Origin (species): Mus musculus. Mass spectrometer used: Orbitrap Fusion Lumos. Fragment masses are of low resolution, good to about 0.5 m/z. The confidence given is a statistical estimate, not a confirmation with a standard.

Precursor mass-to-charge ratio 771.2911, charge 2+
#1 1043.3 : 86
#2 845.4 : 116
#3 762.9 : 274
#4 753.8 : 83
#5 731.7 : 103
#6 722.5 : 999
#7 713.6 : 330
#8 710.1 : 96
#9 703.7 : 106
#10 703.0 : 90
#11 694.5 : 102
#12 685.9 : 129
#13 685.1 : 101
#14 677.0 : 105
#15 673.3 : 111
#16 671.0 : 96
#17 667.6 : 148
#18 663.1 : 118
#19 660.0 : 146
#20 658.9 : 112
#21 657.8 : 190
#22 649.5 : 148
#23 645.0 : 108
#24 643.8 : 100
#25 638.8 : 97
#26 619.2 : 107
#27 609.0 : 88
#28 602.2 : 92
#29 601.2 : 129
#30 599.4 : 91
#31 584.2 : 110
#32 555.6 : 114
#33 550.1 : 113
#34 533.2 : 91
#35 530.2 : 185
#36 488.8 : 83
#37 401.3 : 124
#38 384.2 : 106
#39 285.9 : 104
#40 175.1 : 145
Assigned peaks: 175.1 is y1, 401.3 is y3, 530.2 is y4, 601.2 is b5, 845.4 is b7, 384.2 is y3-NH3, 599.4 is y5-H3PO4, 657.8 is y11-H3PO4++, 584.2 is b5-NH3, 1043.3 is b9-H3PO4, 722.5 is precursor-H3PO4++
Candidate: EREADEDS[+79.9663]EPER [0.99]
Calculated monoisotopic mass: 1540.5679 Da
Protein: Ubiquitin carboxyl-terminal hydrolase 39 (Usp39, Q3TIX9)
Organism: Mus musculus
Observed mass: 1540.568 Da
Residues the ladder does not order: E1-D5, E6-D7, P10-E11